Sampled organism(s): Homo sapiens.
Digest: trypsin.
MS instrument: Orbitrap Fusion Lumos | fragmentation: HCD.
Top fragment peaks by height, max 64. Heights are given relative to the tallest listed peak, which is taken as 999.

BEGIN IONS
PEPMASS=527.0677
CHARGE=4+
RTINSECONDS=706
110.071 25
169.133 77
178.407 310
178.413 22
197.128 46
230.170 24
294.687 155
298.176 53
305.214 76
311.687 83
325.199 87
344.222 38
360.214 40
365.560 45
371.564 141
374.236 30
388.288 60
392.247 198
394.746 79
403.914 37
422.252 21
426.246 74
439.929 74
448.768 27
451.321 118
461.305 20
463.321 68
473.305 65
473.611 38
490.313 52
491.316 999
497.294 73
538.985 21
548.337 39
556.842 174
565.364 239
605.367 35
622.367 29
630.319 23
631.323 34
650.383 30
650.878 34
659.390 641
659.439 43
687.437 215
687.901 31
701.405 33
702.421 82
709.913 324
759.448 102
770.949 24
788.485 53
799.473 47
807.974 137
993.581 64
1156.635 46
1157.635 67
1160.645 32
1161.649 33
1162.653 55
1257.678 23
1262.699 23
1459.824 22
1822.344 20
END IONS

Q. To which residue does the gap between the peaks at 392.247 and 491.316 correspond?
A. Difference 99.069, in line with valine (V) (residue mass 99.068).

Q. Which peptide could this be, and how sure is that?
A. (tmtpro)-SVPVTPARPPPHNK(tmtpro)
How sure: 0.99

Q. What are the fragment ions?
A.
- b2, 491.32
- y9^2+, 659.39
- y10^2+, 709.91
- y2, 565.36
- b4, 687.44
- b1, 392.25
- b8^2+, 556.84
- y12^2+, 807.97
- y1, 451.32
- y11^2+, 759.45
- int PAR, 325.20
- y3, 702.42
- int VP-28, 169.13
- tag ion, 305.21
- int TPAR, 426.25
- y9^3+, 439.93
- y6^2+, 497.29
- a2, 463.32
- b2-18, 473.31
- y6, 993.58
- int PVT, 298.18
- b5, 788.49
- y4, 799.47
- int VP, 197.13
- a4, 659.44
- y2-17, 548.34
- y10^3+, 473.61
- b9^2+, 605.37
- y9-17^2+, 650.88
- y10-17^2+, 701.41
- int PVTPAR, 622.37
- y5^2+, 448.77
- imm. H, 110.07
- b12^2+, 770.95
- int PARP, 422.25
- y12^3+, 538.99

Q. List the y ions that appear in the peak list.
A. y1, y2, y3, y4, y5, y6, y9, y10, y11 and y12.